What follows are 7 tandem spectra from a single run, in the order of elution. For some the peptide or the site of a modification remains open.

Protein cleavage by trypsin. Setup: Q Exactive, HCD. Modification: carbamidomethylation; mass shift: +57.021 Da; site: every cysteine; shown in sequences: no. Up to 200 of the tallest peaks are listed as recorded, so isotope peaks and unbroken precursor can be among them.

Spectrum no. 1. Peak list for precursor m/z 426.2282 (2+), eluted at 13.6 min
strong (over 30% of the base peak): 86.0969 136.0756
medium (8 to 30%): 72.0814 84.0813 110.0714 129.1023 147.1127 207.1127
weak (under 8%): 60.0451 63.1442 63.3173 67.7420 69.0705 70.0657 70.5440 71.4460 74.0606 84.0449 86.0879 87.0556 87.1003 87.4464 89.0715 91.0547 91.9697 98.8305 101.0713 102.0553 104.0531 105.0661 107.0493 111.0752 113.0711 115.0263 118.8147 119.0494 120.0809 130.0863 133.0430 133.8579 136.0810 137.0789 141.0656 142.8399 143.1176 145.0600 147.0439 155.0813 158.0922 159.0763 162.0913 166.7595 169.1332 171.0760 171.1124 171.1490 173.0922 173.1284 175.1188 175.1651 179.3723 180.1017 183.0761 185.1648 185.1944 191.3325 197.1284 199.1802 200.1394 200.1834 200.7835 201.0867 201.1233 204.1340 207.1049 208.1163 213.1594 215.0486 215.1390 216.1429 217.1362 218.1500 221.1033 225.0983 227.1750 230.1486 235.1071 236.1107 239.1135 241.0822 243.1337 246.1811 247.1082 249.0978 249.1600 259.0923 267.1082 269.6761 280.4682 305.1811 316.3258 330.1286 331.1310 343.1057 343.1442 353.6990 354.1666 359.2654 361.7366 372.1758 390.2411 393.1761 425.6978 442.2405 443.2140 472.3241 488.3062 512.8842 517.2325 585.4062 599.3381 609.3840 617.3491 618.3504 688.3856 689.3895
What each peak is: 147.11 is y1 +K, 246.18 is y2 +V, 359.27 is y3 +L, 488.31 is y4 +E, 617.35 is y5 +E, 688.39 is y6 +A, 235.11 is b2 +YA, 129.10 is y1-H2O, 130.09 is y1-NH3, 599.34 is y5-H2O, 207.11 is a2, 173.09 is internal AE-CO, 183.08 is internal AE-H2O, 185.16 is internal LV-CO, 201.09 is internal AE, 213.16 is internal LV, 215.14 is internal EL-CO, 241.08 is internal EE-H2O, 243.13 is internal EL, 259.09 is internal EE, 330.13 is internal AEE, 354.17 is internal EEL-H2O, 372.18 is internal EEL, 443.21 is internal AEEL, 72.08 is immonium V, 84.04 is immonium E-H2O, 84.08 is immonium K-NH3, 86.10 is immonium L/I, 102.06 is immonium E, 136.08 is immonium Y, 87.10 is immonium L/I isotope, 137.08 is immonium Y isotope, 208.12 is a2 isotope, 216.14 is internal EL-CO isotope, 236.11 is b2 isotope, 331.13 is internal AEE isotope, 618.35 is y5 isotope, 689.39 is y6 isotope
First choice: YAEELVK, very likely, 95%
Backbone bonds with an ion: 6 of 6; Neutral mass: 850.442 Da

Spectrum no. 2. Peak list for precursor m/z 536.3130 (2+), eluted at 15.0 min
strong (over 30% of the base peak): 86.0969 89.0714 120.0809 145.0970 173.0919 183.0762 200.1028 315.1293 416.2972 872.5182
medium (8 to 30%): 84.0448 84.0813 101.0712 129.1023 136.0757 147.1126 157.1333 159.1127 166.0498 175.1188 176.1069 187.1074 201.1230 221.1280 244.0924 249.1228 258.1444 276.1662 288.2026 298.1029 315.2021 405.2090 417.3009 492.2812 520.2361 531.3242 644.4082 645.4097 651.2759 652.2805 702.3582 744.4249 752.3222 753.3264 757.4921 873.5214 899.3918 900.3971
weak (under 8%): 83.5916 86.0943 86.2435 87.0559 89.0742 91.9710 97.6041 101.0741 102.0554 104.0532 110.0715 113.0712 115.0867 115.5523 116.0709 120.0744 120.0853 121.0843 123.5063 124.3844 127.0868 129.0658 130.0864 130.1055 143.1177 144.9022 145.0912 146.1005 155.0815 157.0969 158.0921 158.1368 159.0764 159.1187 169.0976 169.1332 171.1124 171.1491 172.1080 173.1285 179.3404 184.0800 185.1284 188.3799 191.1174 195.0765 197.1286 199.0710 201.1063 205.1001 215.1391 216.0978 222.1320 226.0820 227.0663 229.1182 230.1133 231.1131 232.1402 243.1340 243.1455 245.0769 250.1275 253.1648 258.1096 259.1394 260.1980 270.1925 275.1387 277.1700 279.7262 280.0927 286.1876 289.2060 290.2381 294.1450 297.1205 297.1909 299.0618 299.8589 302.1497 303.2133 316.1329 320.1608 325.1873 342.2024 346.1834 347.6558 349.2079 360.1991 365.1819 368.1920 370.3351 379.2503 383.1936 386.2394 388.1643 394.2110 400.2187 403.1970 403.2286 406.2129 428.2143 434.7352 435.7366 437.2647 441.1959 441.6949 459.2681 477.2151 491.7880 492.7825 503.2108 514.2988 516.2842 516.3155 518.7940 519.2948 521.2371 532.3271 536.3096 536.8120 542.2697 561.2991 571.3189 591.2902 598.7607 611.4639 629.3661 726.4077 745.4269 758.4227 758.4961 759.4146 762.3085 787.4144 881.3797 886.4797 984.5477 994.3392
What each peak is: 147.11 is y1 +K, 303.21 is y2 +R, 416.30 is y3 +I, 531.32 is y4 +D, 644.41 is y5 +L, 757.49 is y6 +I, 379.25 is y6^2+, 872.52 is y7 +D, 200.10 is b2 +AQ, 315.13 is b3 +D, 428.21 is b4 +I, 129.10 is y1-H2O, 130.09 is y1-NH3, 286.19 is y2-NH3, 514.30 is y4-NH3, 491.79 is y8-H2O^2+, 492.28 is y8-NH3^2+, 183.08 is b2-NH3, 297.12 is b3-H2O, 298.10 is b3-NH3, 172.11 is a2, 400.22 is a4, 536.31 is p^2+, 342.20 is internal DIL, 84.04 is immonium Q-NH3, 84.08 is immonium K-NH3, 86.10 is immonium L/I, 101.07 is immonium Q, 130.11 is y1-H2O isotope, 184.08 is b2-NH3 isotope, 201.11 is b2 isotope, 316.13 is b3 isotope, 417.30 is y3 isotope, 492.78 is y8-NH3^2+ isotope, 532.33 is y4 isotope, 536.81 is p^2+ isotope, 645.41 is y5 isotope, 758.50 is y6 isotope, 873.52 is y7 isotope
First choice: AQDILDIRK, near certain, 98%
Backbone bonds with an ion: 7 of 8; Neutral mass: 1070.611 Da

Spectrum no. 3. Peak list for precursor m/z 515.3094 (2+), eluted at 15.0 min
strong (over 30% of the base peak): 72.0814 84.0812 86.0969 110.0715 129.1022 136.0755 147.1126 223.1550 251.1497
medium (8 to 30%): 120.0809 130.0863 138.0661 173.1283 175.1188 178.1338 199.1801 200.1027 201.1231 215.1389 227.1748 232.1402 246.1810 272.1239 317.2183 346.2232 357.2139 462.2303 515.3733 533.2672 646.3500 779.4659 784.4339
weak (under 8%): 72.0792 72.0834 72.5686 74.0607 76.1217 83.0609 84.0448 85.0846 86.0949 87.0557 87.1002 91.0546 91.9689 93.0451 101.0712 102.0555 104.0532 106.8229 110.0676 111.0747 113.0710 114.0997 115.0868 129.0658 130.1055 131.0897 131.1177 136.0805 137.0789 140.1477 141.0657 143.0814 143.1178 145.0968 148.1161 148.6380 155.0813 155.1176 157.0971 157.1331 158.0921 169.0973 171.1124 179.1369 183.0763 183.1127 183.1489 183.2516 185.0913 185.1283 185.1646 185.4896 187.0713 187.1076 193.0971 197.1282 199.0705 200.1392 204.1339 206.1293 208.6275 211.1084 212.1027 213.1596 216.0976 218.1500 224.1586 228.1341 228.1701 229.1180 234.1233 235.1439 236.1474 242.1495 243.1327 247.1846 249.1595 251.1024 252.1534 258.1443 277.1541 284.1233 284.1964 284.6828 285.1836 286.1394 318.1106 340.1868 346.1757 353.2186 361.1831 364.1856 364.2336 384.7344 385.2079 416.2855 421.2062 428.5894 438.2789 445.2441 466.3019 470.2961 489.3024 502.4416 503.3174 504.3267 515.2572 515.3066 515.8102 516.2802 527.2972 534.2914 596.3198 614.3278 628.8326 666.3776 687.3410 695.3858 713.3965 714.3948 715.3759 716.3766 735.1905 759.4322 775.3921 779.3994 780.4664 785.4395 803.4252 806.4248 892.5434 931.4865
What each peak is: 147.11 is y1 +K, 503.32 is y4 +KLD, 666.38 is y5 +Y, 779.47 is y6 +L, 892.54 is y7 +I, 251.15 is b2 +HI, 364.23 is b3 +L, 527.30 is b4 +Y, 129.10 is y1-H2O, 130.09 is y1-NH3, 357.21 is y3-H2O, 346.22 is b3-H2O, 223.16 is a2, 515.31 is p^2+, 199.18 is internal IL-CO, 201.12 is internal LD-CO, 227.17 is internal IL, 229.12 is internal LD, 249.16 is internal LY-CO, 277.15 is internal LY, 84.08 is immonium K-NH3, 86.10 is immonium L/I, 110.07 is immonium H, 136.08 is immonium Y, 85.08 is immonium K-NH3 isotope, 87.10 is immonium L/I isotope, 111.07 is immonium H isotope, 130.11 is y1-H2O isotope, 131.09 is y1-NH3 isotope, 137.08 is immonium Y isotope, 148.12 is y1 isotope, 224.16 is a2 isotope, 252.15 is b2 isotope, 515.81 is p^2+ isotope, 780.47 is y6 isotope
First choice: HILYKLDK, toss-up, 60%
Neutral mass: 1028.604 Da

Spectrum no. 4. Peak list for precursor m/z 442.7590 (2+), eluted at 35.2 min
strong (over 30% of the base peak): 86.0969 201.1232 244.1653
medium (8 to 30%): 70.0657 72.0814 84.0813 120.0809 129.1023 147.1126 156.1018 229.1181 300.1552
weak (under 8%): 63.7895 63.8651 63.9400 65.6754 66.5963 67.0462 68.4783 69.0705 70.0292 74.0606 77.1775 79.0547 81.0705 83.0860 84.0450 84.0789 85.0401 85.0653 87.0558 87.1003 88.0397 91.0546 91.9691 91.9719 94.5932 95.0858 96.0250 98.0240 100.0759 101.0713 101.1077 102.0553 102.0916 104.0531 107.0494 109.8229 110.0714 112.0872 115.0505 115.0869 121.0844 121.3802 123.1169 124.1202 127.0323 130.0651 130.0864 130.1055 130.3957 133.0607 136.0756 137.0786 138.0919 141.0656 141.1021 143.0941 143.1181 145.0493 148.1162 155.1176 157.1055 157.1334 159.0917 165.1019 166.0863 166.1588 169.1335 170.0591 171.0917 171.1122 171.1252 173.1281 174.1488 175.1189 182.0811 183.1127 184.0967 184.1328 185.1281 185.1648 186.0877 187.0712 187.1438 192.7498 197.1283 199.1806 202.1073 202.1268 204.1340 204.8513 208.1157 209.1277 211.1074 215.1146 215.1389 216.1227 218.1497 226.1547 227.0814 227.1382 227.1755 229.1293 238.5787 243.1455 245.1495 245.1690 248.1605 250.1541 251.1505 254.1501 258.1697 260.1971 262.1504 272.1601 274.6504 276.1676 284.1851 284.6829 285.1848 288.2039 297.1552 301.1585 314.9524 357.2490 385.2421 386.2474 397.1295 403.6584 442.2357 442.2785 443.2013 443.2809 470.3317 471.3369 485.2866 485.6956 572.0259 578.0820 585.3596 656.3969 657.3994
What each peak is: no assignments
First choice: no confident match
Neutral mass: 883.503 Da

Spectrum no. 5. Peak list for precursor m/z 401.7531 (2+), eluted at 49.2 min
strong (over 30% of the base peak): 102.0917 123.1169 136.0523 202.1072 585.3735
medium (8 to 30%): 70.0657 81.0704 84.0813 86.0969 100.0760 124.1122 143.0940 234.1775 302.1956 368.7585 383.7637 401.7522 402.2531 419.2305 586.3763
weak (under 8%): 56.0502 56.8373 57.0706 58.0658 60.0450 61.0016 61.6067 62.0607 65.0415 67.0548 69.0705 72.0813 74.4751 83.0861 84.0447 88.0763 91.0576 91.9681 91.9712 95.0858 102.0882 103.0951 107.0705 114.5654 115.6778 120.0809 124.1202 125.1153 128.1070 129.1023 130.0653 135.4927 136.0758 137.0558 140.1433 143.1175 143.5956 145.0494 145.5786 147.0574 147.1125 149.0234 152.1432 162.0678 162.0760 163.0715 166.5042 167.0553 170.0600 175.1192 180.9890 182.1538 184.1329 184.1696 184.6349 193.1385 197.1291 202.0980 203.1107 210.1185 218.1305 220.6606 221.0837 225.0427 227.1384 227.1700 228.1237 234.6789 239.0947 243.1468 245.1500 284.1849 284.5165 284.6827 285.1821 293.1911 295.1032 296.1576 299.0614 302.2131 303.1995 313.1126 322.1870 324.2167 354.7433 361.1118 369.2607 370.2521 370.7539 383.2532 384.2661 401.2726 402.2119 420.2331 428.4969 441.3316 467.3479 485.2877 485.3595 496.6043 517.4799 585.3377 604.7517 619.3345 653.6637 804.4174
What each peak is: no assignments
First choice: no peptide assigned
Neutral mass: 801.492 Da

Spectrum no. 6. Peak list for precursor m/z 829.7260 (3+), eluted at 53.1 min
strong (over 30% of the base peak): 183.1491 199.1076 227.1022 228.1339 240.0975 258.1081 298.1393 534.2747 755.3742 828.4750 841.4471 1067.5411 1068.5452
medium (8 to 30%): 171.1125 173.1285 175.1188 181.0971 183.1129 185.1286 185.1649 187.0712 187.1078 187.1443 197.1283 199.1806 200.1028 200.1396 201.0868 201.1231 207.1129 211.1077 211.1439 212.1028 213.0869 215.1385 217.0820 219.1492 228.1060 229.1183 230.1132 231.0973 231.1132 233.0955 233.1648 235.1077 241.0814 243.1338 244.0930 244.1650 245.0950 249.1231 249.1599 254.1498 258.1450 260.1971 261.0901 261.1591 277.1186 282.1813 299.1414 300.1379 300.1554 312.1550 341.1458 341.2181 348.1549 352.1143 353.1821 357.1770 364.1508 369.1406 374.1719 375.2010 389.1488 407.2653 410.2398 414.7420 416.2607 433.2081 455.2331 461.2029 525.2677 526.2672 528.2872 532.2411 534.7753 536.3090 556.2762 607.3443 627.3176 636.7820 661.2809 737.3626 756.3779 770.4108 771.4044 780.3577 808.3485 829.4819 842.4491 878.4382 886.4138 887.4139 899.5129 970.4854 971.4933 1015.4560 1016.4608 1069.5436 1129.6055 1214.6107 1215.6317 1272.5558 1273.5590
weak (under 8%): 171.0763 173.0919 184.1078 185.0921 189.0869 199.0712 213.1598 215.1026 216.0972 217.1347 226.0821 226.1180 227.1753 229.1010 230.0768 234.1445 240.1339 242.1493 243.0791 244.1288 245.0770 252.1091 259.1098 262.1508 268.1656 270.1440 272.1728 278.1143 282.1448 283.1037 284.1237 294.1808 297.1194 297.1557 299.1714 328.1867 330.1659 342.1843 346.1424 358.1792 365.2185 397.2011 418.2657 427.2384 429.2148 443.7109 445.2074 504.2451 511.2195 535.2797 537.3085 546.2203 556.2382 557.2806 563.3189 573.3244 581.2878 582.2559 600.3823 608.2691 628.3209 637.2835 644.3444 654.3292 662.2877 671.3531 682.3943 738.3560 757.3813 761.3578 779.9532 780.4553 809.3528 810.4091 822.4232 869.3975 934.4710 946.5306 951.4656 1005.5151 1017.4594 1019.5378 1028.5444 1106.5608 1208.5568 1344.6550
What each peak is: no assignments
First choice: no peptide assigned
Neutral mass: 2486.156 Da
Part of the spectrum fits: TPM[+15.9949]PIAQMEQEFPEAYAEFLK, 3+, precursor 829.39. Ions: 199.11 is b2, 260.20 is y2, 346.14 is b3, 407.27 is y3, 536.31 is y4, 556.28 is b5, 607.34 is y5, 627.32 is b6, 755.37 is b7, 770.41 is y6, 841.45 is y7, 886.41 is b8, 970.49 is y8, 1015.46 is b9, 1067.54 is y9, 1214.61 is y10, 1272.56 is b11

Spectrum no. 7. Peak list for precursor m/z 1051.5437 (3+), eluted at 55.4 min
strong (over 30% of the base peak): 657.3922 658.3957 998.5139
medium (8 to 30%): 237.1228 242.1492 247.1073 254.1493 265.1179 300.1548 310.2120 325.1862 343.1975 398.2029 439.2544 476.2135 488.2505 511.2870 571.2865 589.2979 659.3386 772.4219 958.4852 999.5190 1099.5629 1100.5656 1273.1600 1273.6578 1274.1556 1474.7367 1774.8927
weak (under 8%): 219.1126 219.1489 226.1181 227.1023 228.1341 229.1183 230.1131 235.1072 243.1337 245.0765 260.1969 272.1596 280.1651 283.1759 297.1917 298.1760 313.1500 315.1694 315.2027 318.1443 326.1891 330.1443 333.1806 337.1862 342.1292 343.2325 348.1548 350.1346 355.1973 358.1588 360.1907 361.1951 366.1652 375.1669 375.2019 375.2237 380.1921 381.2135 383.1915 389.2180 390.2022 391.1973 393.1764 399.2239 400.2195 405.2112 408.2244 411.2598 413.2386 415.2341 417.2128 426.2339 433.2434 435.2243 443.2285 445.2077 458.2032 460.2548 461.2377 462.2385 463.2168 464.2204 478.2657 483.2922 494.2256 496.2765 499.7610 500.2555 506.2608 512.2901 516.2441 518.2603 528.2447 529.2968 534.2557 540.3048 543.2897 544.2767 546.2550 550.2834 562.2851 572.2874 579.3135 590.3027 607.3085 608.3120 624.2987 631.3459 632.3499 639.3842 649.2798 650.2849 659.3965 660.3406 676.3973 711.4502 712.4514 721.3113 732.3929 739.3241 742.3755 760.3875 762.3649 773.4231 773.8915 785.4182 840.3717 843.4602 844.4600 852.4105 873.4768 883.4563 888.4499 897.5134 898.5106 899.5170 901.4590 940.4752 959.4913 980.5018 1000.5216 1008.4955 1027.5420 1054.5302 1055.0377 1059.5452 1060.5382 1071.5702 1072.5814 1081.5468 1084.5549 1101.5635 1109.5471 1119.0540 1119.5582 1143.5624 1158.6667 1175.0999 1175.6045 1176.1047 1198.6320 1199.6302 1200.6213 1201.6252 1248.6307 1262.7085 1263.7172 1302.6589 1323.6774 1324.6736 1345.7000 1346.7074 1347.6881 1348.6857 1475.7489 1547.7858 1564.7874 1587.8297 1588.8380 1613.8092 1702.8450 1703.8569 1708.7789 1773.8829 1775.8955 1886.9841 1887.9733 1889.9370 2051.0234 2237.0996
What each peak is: no assignments
First choice: no confident match
Neutral mass: 3151.609 Da